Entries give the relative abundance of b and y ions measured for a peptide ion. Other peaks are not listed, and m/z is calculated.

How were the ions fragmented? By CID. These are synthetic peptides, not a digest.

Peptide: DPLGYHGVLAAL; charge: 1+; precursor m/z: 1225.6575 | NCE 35
    680.41:800 = y7
    683.31:900 = b6
    740.34:500 = b7
    839.40:1899 = b8
    843.47:200 = y8
    900.49:1700 = y9
    952.49:2400 = b9
    1013.58:800 = y10
    1023.53:4199 = b10
    1094.56:5698 = b11
    1110.63:10000 = y11

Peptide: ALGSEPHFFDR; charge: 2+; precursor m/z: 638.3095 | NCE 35
    242.15:200 = b3
    290.15:200 = y2
    329.18:200 = b4
    361.17:200 = y5++
    409.70:1000 = y6++
    437.21:900 = y3
    458.22:800 = b5
    517.74:800 = y8++
    546.25:6099 = y9++
    555.28:100 = b6
    584.28:1400 = y4
    602.79:1200 = y10++
    692.34:700 = b7
    721.34:500 = y5
    818.39:10000 = y6
    839.40:800 = b8
    947.44:800 = y7
    986.47:400 = b9
    1034.47:400 = y8
    1091.49:1500 = y9
    1101.50:1100 = b10

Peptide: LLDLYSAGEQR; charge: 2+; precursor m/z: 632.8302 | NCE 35
    227.18:1100 = b2
    303.18:900 = y2
    342.20:3899 = b3
    405.69:100 = y7++
    432.22:1000 = y3
    455.29:1899 = b4
    489.24:5601 = y4
    519.75:500 = y9++
    560.28:3201 = y5
    576.29:200 = y10++
    618.35:4299 = b5
    647.31:10000 = y6
    705.38:1200 = b6
    776.42:2000 = b7
    810.37:8398 = y7
    833.44:600 = b8
    923.46:1700 = y8
    962.48:700 = b9
    1038.49:5098 = y9
    1090.54:400 = b10

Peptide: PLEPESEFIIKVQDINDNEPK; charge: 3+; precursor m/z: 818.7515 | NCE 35
    244.17:100 = y2
    340.19:900 = b3
    487.25:300 = y4
    536.75:200 = y9++
    602.28:100 = y5
    650.33:400 = y11++
    691.88:100 = b12++
    706.87:300 = y12++
    716.32:300 = y6
    755.91:200 = b13++
    763.41:300 = y13++
    782.36:400 = b7
    829.41:500 = y7
    836.95:300 = y14++
    901.47:200 = y15++
    929.43:200 = b8
    944.43:700 = y8
    944.99:400 = y16++
    984.50:500 = b17++
    1009.51:200 = y17++
    1042.51:300 = b9
    1058.03:10000 = y18++
    1072.49:600 = y9
    1106.04:500 = b19++
    1122.56:2300 = y19++
    1155.59:500 = b10
    1171.56:700 = y10
    1179.10:800 = y20++
    1299.65:200 = y11

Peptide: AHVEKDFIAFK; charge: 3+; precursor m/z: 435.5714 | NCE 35
    147.11:600 = y1
    147.59:200 = y2++
    209.10:5698 = b2
    239.65:300 = y4++
    283.16:100 = b5++
    294.18:700 = y2
    308.17:2000 = b3
    313.19:200 = y5++
    340.67:2800 = b6++
    365.22:3501 = y3
    370.70:300 = y6++
    414.21:1500 = b7++
    470.75:700 = b8++
    478.30:3000 = y4
    499.27:1500 = y8++
    506.27:800 = b9++
    548.81:10000 = y9++
    565.31:1899 = b5
    579.80:1100 = b10++
    617.33:700 = y10++
    625.37:2200 = y5
    680.34:400 = b6
    740.40:1600 = y6
    827.40:200 = b7
    868.49:700 = y7
    940.49:100 = b8

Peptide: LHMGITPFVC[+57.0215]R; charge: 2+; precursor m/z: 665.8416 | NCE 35
    251.15:4299 = b2
    335.15:400 = y2
    382.19:3000 = b3
    390.20:100 = y6++
    434.22:100 = y3
    439.21:800 = b4
    540.77:200 = y9++
    552.30:3501 = b5
    581.29:200 = y4
    609.30:3701 = y10++
    653.34:2000 = b6
    678.34:3799 = y5
    779.39:5298 = y6
    892.47:1100 = y7
    897.47:200 = b8
    949.49:6001 = y8
    996.53:400 = b9
    1080.53:10000 = y9
    1156.56:200 = b10

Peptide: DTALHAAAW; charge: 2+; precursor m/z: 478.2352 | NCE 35
    205.10:5298 = y1
    217.08:700 = b2
    276.13:4600 = y2
    288.12:200 = b3
    347.17:100 = y3
    370.20:400 = y7++
    376.19:200 = b8++
    401.20:300 = b4
    418.21:400 = y4
    420.72:200 = y8++
    538.26:500 = b5
    555.27:600 = y5
    609.30:300 = b6
    668.35:900 = y6
    680.34:5801 = b7
    739.39:2000 = y7
    751.37:10000 = b8

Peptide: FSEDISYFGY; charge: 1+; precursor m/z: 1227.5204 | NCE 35
    364.15:400 = b3
    386.17:800 = y3
    479.18:3201 = b4
    549.23:400 = y4
    592.26:1700 = b5
    636.27:2000 = y5
    679.29:1200 = b6
    749.35:1000 = y6
    842.36:5298 = b7
    864.38:500 = y7
    989.43:10000 = b8
    993.42:600 = y8
    1046.45:5298 = b9

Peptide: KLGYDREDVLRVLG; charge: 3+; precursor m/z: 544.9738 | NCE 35
    242.19:115 = b2
    489.24:920 = b8++
    528.81:920 = y9++
    557.38:230 = y5
    577.30:230 = b5
    586.33:460 = y10++
    656.45:1379 = y6
    667.86:460 = y11++
    696.37:8389 = y12++
    752.91:10000 = y13++
    771.47:115 = y7
    900.51:115 = y8

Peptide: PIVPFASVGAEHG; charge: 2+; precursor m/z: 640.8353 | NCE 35
    211.14:1500 = b2
    310.21:2600 = b3
    470.20:300 = y5
    486.23:600 = y10++
    535.77:1700 = y11++
    554.33:300 = b5
    569.27:200 = y6
    603.32:500 = b12++
    625.37:300 = b6
    656.30:400 = y7
    727.34:200 = y8
    811.47:100 = b8
    874.41:200 = y9
    971.46:10000 = y10
    1070.53:1300 = y11

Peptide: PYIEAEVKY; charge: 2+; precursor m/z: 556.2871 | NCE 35
    182.08:2700 = y1
    261.12:2000 = b2
    269.65:1100 = y4++
    310.18:800 = y2
    374.21:800 = b3
    409.24:1300 = y3
    426.23:2700 = y7++
    465.75:1899 = b8++
    503.25:900 = b4
    507.76:100 = y8++
    538.29:10000 = y4
    574.29:300 = b5
    609.32:700 = y5
    703.33:1600 = b6
    738.37:1500 = y6
    802.40:2600 = b7
    851.45:3101 = y7
    930.49:2200 = b8
    1014.51:400 = y8

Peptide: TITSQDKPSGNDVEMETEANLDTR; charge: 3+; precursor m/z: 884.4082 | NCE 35
    276.17:2400 = y2
    316.19:400 = b3
    391.19:2100 = y3
    460.23:300 = y8++
    504.28:1899 = y4
    524.75:200 = y9++
    531.28:400 = b5
    590.27:500 = y10++
    618.32:6401 = y5
    622.79:4299 = b12++
    646.30:1200 = b6
    654.79:700 = y11++
    672.33:2100 = b13++
    689.36:10000 = y6
    704.32:600 = y12++
    736.85:3501 = b14++
    761.84:200 = y13++
    774.40:2300 = b7
    802.37:3301 = b15++
    818.40:5200 = y7
    847.37:300 = y15++
    866.89:6499 = b16++
    871.45:400 = b8
    917.41:2100 = b17++
    919.45:7402 = y8
    939.41:1801 = y17++
    958.48:600 = b9
    981.93:4299 = b18++
    1003.46:600 = y18++
    1015.51:500 = b10
    1017.45:4399 = b19++
    1048.49:3999 = y9
    1060.97:1100 = y19++
    1074.47:2800 = b20++
    1129.55:800 = b11
    1131.02:6699 = b21++
    1168.52:1000 = y21++
    1179.53:4199 = y10
    1188.53:2400 = b22++
    1219.04:3000 = y22++
    1239.05:1200 = b23++
    1244.58:600 = b12
    1275.58:100 = y23++
    1308.57:2100 = y11
    1343.64:1300 = b13
    1407.64:200 = y12
    1472.69:1200 = b14
    1603.73:500 = b15
    1732.77:200 = b16

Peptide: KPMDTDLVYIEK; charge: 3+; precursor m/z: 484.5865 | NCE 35
    147.11:100 = y1
    226.15:200 = b2
    276.66:2400 = y4++
    326.19:1700 = y5++
    344.65:700 = b6++
    357.20:300 = b3
    382.73:1700 = y6++
    389.24:1400 = y3
    401.19:2600 = b7++
    440.24:300 = y7++
    450.73:5400 = b8++
    472.22:900 = b4
    532.26:900 = b9++
    548.28:100 = y9++
    552.30:10000 = y4
    573.27:300 = b5
    588.80:1700 = b10++
    613.80:300 = y10++
    651.37:3701 = y5
    653.32:1600 = b11++
    662.33:200 = y11++
    688.30:2300 = b6
    764.46:700 = y6
    801.38:3000 = b7
    900.45:700 = b8

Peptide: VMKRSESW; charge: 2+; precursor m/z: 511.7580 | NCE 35
    205.10:2800 = y1
    231.12:1100 = b2
    292.13:3601 = y2
    366.20:700 = b6++
    396.70:7500 = y6++
    409.71:3101 = b7++
    421.17:300 = y3
    462.22:9702 = y7++
    602.34:500 = b5
    664.30:3701 = y5
    731.39:5498 = b6
    792.40:10000 = y6
    818.42:3000 = b7
    923.44:1400 = y7